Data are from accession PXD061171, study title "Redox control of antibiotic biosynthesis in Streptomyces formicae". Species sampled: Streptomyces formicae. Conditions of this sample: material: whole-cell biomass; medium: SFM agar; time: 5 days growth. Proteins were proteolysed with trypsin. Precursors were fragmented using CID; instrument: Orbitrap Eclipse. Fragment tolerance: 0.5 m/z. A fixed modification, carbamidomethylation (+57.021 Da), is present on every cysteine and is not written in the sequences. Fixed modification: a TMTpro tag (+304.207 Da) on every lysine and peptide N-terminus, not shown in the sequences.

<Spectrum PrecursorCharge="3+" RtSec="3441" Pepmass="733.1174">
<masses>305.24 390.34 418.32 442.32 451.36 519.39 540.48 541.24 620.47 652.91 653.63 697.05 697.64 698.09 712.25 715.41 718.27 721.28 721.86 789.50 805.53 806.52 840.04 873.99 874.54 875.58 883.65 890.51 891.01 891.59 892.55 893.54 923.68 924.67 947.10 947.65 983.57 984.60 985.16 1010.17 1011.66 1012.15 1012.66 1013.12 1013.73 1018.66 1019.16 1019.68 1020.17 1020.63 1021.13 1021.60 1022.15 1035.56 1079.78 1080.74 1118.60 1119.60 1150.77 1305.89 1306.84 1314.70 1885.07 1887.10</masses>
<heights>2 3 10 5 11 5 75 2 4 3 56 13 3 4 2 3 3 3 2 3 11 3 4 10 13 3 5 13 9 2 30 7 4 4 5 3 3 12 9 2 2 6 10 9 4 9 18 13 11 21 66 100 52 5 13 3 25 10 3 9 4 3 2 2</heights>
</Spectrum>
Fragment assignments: 451.36 [y1], 883.65 [y2], 442.32 [y2 2+], 1079.78 [y4], 540.48 [y4 2+], 1305.89 [y6], 653.63 [y6 2+], 697.05 [y7 2+], 789.50 [y9 2+], 840.04 [y10 2+], 890.51 [y11 2+], 418.32 [b1], 519.39 [b2], 620.47 [b3], 805.53 [b5], 892.55 [b6], 1118.60 [b8], 1314.70 [b10], 873.99 [b11 2+], 390.34 [a1], 806.52 [b5 isotope], 893.54 [b6 isotope], 1080.74 [y4 isotope], 1119.60 [b8 isotope], 1306.84 [y6 isotope]
Suggested sequence: LTTNASPEPVKK
Match confidence: very high
Elemental formula: C80[13C]21H172N18[15N]6O28; Precursor mass error: +0.2 ppm; Matched intensity: 44%; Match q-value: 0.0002; Taxon: Streptomyces formicae; Neutral mass: 2196.330 Da